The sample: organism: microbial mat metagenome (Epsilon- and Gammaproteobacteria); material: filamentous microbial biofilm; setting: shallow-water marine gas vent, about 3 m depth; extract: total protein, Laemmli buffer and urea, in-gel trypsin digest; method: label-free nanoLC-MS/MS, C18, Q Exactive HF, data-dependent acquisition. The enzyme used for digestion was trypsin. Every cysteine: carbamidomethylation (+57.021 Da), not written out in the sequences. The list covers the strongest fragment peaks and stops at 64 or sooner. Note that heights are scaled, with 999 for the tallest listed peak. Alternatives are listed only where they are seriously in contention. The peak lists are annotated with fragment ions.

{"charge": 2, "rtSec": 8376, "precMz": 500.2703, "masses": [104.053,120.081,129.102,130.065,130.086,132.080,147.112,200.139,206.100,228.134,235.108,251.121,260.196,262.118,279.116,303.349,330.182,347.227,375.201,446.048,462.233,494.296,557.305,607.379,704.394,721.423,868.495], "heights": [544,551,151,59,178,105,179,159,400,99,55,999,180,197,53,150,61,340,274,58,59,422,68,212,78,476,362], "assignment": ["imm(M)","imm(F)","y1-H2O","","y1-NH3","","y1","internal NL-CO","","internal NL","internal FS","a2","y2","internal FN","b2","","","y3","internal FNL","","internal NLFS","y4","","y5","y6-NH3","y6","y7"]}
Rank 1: MFNLFSLK - near certain
PTMs: none | Theoretical neutral mass: 998.5259 Da | Error: +0.1 ppm | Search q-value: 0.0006 | Measured neutral mass: 998.526 Da | Order taken from the database: none